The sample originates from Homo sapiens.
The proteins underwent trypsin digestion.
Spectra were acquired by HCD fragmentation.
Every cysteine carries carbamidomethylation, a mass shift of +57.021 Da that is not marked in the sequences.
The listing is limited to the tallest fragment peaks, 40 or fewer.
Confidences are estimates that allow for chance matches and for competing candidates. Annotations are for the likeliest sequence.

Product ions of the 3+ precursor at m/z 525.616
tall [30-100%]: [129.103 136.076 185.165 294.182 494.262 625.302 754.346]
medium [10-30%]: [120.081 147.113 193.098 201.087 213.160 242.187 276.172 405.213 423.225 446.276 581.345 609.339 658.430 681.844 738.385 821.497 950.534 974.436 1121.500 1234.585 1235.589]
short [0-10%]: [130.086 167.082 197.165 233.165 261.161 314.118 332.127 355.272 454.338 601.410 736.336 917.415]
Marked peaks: 147.113 (y1 +K) | 294.182 (y2 +F) | 423.225 (y3 +E) | 494.262 (y4 +A) | 625.302 (y5 +M) | 754.346 (y6 +E) | 917.415 (y7 +Y) | 974.436 (y8 +G) | 1121.500 (y9 +F) | 1234.585 (y10 +L) | 681.844 (y11++ +K) | 738.385 (y12++ +L) | 213.160 (b2 +VL) | 454.338 (b4 +KL) | 601.410 (b5 +F) | 658.430 (b6 +G) | 821.497 (b7 +Y) | 950.534 (b8 +E) | 129.103 (y1-H2O) | 130.086 (y1-NH3) | 276.172 (y2-H2O) | 405.213 (y3-H2O) | 736.336 (y6-H2O) | 185.165 (a2) | 201.087 (AE internal) | 233.165 (LF-CO internal) | 242.187 (LK internal) | 261.161 (LF internal) | 314.118 (EMA-H2O internal) | 332.127 (EMA internal) | 355.272 (LKL internal) | 446.276 (KLFG internal) | 120.081 (immonium F) | 136.076 (immonium Y) | 1235.589 (y10 isotope)
Proposed sequence: VLKLFGYEMAEFK
Match probability: 99%
Mods: none
Molecular formula: C76H115N15O19S
Explained intensity: 95%
Taxon: Homo sapiens
Neutral mass: 1573.826 Da
Order not fixed by the main ion series: none